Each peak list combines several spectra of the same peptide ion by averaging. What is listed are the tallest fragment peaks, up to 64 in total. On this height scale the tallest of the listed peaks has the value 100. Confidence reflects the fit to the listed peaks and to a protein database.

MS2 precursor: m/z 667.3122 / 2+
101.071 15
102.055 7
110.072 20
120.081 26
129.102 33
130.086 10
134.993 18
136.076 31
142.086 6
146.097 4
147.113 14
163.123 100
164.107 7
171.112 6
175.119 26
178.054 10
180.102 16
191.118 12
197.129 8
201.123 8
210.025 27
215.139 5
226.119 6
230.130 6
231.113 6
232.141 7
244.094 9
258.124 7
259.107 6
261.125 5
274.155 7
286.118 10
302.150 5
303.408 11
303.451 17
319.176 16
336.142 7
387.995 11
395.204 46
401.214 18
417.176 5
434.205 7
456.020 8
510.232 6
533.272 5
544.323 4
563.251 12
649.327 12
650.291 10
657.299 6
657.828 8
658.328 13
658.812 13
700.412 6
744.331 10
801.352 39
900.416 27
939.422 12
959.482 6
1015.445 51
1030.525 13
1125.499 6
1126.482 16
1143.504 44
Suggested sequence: KFADAGSFDYGR
Certainty: 99%
Residues the ladder does not order: K1-A5
What each peak is: 395.204 is y3; 801.352 is y7; 136.076 is imm Y; 175.119 is y1; 120.081 is imm F; 939.422 is b9; 744.331 is y6; 244.094 is int. DAG; 232.141 is y2; 657.299 is y5; 510.232 is y4; 533.272 is b5

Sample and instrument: Sample: Escherichia coli. Method used for fragmentation: HCD.